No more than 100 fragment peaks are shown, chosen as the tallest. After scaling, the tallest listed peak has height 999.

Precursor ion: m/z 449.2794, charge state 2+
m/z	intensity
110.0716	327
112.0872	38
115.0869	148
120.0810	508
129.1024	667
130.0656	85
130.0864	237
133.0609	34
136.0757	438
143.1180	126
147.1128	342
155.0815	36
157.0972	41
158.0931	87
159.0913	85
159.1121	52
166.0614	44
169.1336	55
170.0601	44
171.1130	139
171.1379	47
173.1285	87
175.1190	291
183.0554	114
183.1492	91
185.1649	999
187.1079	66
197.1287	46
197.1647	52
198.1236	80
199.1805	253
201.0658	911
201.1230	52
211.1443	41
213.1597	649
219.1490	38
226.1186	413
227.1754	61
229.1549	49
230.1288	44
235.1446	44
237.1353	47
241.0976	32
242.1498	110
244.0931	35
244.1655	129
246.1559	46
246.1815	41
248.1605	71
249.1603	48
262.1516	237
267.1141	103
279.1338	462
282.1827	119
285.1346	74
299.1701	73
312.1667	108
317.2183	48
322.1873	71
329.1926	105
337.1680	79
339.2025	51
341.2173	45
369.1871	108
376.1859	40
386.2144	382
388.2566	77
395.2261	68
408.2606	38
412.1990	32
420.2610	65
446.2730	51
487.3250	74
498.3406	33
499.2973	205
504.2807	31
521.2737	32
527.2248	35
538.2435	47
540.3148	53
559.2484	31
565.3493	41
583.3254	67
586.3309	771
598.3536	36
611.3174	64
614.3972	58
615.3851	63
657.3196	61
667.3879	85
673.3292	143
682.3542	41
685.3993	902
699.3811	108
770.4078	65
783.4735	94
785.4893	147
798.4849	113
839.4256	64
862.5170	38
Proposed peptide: VLVSLGPGR, very strong
Modifications: none; Molecular formula: C40H72N12O11; Mass error: -0.1 ppm; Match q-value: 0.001
Peak assignments:
185.1649  a2+
685.3993  y7+
586.3309  y6+
213.1597  b2+
386.2144  y4+
175.1190  y1+
499.2973  y5+
798.4849  y8+
312.1667  y3-NH3+
369.1871  y4-NH3+
329.1926  y3+
158.0931  y1-NH3+
667.3879  y7-H2O+
112.0872  immonium R-NH3

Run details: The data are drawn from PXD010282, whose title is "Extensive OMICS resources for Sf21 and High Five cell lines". Organisms in this study: Spodoptera frugiperda and Trichoplusia ni. Experimental condition: strain: Sf21; material: cells; extract: tryptic peptides, high pH reversed-phase prefractionated; method: MaxQuant Andromeda peak list, HCD FTMS. Proteins were digested with trypsin. Where isotope peaks gave a fragment's charge, it was converted to its singly charged m/z.